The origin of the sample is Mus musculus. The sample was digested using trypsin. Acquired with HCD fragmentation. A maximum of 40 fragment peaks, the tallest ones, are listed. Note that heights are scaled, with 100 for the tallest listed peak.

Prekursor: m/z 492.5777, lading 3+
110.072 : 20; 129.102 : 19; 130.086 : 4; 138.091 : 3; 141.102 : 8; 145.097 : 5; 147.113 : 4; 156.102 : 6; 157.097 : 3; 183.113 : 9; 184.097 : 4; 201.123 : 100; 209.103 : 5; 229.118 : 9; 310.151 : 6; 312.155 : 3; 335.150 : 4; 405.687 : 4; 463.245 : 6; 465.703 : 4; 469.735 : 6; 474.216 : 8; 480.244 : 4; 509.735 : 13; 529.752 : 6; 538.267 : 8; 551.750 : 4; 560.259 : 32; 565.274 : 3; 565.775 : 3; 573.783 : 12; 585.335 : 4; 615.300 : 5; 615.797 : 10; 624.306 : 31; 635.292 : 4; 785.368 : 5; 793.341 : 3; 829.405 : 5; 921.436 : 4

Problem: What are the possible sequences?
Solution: DLTAHFRGDRC(+57.02)K
Probability: 0.99

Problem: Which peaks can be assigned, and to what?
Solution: a2 at 201.123, y4-H2O at 560.259, y10^2 at 624.306, immonium H at 110.072, y1-H2O at 129.102, y9^2 at 573.783, y10-NH3^2 at 615.797, b2 at 229.118, b5 at 538.267, y8-NH3^2 at 529.752, y3 at 463.245, y7^2 at 469.735, internal TAH at 310.151, internal AH at 209.103, y10-H2O^2 at 615.300, y7-NH3 at 921.436, y1 at 147.113, y1-NH3 at 130.086, y5 at 635.292, y9-NH3^2+i at 565.775, y9-NH3^2 at 565.274, b3-H2O at 312.155

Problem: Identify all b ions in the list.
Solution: b2 and b5.

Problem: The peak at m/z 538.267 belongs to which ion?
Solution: For m/z 538.267, the assignment is b5: the first 5 residues (DLTAH), charge 1+.